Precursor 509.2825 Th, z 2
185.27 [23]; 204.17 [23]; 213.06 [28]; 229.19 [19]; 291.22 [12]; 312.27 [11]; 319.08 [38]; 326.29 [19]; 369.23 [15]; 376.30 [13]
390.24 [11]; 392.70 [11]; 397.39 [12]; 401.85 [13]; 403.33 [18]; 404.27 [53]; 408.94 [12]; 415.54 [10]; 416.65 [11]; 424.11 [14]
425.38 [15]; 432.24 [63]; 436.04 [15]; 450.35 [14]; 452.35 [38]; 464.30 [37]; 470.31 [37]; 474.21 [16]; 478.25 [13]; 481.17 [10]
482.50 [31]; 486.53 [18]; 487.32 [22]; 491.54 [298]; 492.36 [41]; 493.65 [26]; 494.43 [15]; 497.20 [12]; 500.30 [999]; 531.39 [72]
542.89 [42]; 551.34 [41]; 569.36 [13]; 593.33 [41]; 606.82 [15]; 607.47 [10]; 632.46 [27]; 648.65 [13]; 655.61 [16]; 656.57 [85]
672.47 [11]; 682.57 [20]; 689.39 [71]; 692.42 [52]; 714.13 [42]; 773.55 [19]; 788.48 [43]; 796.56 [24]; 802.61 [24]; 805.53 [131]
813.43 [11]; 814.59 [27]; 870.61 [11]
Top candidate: QSLGTVLDGK (confident)
PTMs: none
Chemical formula: C43H76N12O16
Calculated mass: 1016.5502 Da
Species: Bacillus subtilis
Order taken from the database: Q1-S2, G9-K10
Annotated peaks:
m/z 204.17: y2
m/z 319.08: y3
m/z 432.24: y4
m/z 470.31: b5-NH3
m/z 487.32: b5
m/z 500.30: p-H2O^2
m/z 531.39: y5
m/z 632.46: y6
m/z 689.39: y7
m/z 796.56: b8-H2O
m/z 802.61: y8
m/z 814.59: b8

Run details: The sample material stems from Bacillus subtilis subsp. subtilis str. 168. Sample conditions: strain: 168 trp+; material: cells; extract: trypsin digest; method: LTQ Orbitrap Elite, CID. The proteins underwent trypsin digestion. Fragmentation by CID. Fragments were measured at unit resolution, so match them within 0.5 m/z.